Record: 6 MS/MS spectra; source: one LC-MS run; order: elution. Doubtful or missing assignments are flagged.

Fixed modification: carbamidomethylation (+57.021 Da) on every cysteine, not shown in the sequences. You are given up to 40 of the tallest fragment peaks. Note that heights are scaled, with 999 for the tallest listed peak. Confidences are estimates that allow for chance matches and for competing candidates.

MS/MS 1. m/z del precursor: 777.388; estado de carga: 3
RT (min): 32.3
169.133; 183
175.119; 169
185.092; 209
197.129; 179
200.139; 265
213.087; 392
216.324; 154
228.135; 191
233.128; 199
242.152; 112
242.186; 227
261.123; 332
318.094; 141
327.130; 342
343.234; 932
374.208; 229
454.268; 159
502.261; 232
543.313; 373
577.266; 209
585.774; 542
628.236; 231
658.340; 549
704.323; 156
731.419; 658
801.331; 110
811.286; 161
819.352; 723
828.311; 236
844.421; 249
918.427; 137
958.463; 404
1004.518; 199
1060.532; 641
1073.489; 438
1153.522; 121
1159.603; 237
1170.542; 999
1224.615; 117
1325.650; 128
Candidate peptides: no confident match

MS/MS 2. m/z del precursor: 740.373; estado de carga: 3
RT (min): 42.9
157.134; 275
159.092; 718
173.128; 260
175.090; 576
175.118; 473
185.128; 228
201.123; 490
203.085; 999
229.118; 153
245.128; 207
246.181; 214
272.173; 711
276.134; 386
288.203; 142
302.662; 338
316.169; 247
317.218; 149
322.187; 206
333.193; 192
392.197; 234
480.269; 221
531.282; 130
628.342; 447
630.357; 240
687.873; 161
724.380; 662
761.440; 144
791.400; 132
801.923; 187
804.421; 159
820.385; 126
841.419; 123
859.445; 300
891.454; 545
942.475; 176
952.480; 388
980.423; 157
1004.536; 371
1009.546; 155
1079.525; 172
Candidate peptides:
- MAIWDLDDGGRLDAPLYAVK (90%)
Peak annotations:
- 159.09: imm(W)
- 175.09: a2
- 203.09: b2
- 246.18: y2
- 316.17: b3
- 317.22: y3
- 630.36: y12 2+
- 687.87: y13 2+
- 801.92: y15 2+
- 859.45: y16 2+
- 952.48: y17 2+

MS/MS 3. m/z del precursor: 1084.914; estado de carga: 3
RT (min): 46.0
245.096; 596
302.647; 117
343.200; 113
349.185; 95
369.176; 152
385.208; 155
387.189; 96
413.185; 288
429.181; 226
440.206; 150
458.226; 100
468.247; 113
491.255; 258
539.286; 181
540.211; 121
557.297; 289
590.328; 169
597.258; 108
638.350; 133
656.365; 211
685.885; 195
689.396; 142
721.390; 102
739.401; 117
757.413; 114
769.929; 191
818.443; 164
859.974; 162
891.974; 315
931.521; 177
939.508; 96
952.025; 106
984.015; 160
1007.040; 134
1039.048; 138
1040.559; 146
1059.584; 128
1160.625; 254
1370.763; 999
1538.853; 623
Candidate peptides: unknown

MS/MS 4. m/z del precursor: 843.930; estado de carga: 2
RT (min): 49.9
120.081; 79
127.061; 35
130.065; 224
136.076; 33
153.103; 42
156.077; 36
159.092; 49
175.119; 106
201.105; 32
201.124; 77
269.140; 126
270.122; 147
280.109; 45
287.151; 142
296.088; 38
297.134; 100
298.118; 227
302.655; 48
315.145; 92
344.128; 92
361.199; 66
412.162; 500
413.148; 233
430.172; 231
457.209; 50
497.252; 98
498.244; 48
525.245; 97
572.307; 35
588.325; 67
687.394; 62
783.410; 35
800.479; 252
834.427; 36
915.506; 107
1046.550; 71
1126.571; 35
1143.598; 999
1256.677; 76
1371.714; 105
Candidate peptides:
- QWDIPMDLVNIWR at M+1 (90%)
Peak annotations:
- 159.09: imm(W)
- 175.12: y1
- 287.15: a2
- 297.13: b2-H2O
- 298.12: b2-NH3
- 315.15: b2
- 344.13: internal PMD
- 361.20: y2
- 412.16: b3-H2O
- 413.15: b3-NH3
- 430.17: b3
- 457.21: internal DIPM
- 525.25: b4-H2O
- 572.31: y9 2+
- 588.33: y4
- 687.39: y5
- 800.48: y6
- 834.43: prec-H2O 2+
- 915.51: y7
- 1046.55: y8
- 1126.57: y9-NH3
- 1143.60: y9
- 1256.68: y10
- 1371.71: y11

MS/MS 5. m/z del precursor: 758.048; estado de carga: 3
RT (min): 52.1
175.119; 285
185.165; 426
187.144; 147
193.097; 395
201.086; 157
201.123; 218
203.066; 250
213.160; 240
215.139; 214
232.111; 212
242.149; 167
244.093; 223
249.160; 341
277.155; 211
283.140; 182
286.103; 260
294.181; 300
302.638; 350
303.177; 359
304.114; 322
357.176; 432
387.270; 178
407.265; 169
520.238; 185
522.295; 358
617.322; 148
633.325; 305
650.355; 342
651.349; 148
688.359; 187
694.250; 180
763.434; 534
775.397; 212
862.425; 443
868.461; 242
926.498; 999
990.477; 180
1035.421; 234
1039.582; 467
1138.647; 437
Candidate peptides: no peptide assigned
Seems to contain ions of: LTSAELLGKLEQDLAAELFQSSADDVLR (4+, m/z 758.90): y1 175.12, b2 215.14, y3 387.27, y5 617.32, y6 688.36, y7 775.40, y8 862.43

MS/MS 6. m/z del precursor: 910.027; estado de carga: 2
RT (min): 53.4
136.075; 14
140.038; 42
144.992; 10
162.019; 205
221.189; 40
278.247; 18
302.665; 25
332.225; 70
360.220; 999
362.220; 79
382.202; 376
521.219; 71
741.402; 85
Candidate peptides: no confident match

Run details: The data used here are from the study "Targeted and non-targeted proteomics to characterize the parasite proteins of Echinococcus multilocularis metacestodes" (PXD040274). The material is from Echinococcus multilocularis. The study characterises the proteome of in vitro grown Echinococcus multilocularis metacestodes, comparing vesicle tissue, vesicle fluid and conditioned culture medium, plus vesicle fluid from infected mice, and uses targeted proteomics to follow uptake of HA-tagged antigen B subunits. Vesicle tissue lysed in 8 M urea, reduced, alkylated, short SDS-PAGE, lane cut into five slices, in-gel trypsin digestion; nanoLC C18 40-min gradient on Q Exactive, data-dependent top-10 label-free acquisition. Recorded for this sample: material: metacestode vesicle tissue; method: nanoLC C18, Q Exactive, data-dependent label-free. Digest: trypsin. Fragmentation type: HCD.